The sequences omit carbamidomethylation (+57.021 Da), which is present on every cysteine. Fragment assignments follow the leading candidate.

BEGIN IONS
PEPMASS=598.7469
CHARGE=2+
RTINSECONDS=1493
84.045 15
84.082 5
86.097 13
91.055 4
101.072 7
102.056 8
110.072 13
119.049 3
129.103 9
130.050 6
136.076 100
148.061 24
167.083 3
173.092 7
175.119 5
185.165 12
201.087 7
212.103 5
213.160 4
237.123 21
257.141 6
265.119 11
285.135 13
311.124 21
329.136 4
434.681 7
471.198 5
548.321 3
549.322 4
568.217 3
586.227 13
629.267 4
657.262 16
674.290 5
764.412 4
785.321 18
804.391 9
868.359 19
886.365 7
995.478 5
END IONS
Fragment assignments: 136.08 immonium Y, 148.06 y1, 311.12 y2, 237.12 int(TY-28), 868.36 b8-18, 785.32 b7, 657.26 b6, 84.05 immonium E-18, 285.14 b2, 586.23 b5, 110.07 immonium H, 265.12 int(TY), 102.06 immonium E, 434.68 b8-18^2, 101.07 immonium Q, 886.37 b8, 257.14 a2, 130.05 y1-18, 471.20 b4, 329.14 b6^2, 629.27 a6, 568.22 b5-18
Candidates:
1. HFGEDAQTYE, almost certain
Modified residues: none
Formula: C52H69N13O20
Calculated mass: 1195.4782 Da
Precursor error: +0.9 ppm
Explained intensity: 76%
Cleavages seen: 7 of 9
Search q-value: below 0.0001
Protein: Amino acid ABC transporter substrate-binding protein, PAAT family (Pden_3705, A1B8C8)
Residues: 231-240
Observed mass: 1195.479 Da

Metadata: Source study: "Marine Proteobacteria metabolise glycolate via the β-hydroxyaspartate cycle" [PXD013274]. Species: Paracoccus denitrificans PD1222. Experimental condition: strain: PD1222; material: cells; time: mid-exponential phase; extract: SDS lysate, tryptic peptides (SP3). Proteins were digested with trypsin. For these measurements the instrument was Q Exactive.